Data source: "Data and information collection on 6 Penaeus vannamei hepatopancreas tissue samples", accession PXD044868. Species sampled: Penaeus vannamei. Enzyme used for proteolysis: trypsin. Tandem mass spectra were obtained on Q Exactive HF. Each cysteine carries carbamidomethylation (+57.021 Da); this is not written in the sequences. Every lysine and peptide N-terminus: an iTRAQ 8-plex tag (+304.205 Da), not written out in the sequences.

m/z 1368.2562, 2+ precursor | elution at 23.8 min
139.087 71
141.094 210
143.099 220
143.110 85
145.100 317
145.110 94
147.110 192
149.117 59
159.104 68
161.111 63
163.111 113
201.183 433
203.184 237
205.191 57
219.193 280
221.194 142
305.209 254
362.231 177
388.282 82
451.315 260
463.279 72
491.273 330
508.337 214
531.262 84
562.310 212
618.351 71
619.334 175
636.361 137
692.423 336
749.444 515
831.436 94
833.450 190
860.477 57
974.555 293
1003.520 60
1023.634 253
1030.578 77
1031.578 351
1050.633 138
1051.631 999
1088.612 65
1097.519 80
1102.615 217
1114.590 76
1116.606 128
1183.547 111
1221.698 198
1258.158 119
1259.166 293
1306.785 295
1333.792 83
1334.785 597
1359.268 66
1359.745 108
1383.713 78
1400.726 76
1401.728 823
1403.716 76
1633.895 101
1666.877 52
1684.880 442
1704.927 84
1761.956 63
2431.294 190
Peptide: GEAGKP(+15.99)GIP(+15.99)GEAGPQGPSGK
Reliability: 0.75
Close rivals: anything else, 0.25
Neutral mass: 2734.498 Da
Peak assignments: b5+ = 1051.631, y12+ = 1401.728, b8+ = 1334.785, y5+ = 749.444, y15+ = 1684.880, y8+ = 1031.578, y4+ = 692.423, b2+ = 491.273, a8+ = 1306.785, y7+ = 974.555, y1+ = 451.315, tag ion = 305.209, a5+ = 1023.634, y9+ = 1102.615, y2+ = 508.337, b3+ = 562.310, b7+ = 1221.698, b1+ = 362.231, b4+ = 619.334, precursor-NH3++ = 1359.745, b11+ = 1633.895, b12+ = 1704.927, y12-H2O+ = 1383.713, b18++ = 1114.590, a2+ = 463.279, b13+ = 1761.956, y6-NH3+ = 860.477, y15-H2O+ = 1666.877